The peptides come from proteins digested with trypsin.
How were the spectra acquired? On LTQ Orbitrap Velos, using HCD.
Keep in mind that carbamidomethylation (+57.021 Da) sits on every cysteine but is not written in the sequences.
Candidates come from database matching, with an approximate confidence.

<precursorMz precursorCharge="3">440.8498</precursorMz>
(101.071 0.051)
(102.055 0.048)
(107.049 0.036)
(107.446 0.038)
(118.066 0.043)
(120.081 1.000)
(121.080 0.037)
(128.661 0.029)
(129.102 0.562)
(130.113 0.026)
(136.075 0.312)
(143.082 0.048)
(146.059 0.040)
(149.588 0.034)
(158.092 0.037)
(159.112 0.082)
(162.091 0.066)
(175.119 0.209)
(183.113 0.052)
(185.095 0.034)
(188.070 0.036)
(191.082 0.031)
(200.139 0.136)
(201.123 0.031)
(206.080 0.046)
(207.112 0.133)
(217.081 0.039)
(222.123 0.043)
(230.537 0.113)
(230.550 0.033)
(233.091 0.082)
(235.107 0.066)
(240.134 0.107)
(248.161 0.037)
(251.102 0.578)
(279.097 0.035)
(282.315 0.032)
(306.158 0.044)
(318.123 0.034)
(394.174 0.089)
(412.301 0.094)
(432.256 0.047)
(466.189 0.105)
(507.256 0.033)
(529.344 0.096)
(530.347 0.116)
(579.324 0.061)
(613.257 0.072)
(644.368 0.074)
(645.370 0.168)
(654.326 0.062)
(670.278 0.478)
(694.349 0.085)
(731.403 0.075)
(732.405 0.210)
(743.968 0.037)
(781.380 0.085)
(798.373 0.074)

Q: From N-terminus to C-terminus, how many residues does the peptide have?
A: Residues: 10.

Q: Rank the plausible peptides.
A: DYDEKGFCMR
Confidence in the match: firm, 99%

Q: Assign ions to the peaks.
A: 175.119 y(1) | 306.158 y(2) | 466.189 y(3) | 613.257 y(4) | 670.278 y(5) | 798.373 y(6) | 279.097 b(2) | 158.092 y(1)-17 | 251.102 a(2) | 102.055 E immonium | 120.081 F immonium | 136.075 Y immonium

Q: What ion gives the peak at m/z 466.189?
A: The peak at m/z 466.189 belongs to y(3), i.e. the last 3 residues (CMR), charge 1+.

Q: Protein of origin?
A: RNA-binding protein 26 (RBM26, Q5T8P6), residues 296 to 305.

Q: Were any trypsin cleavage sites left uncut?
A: Missed cleavages: 1; C-terminal to K5.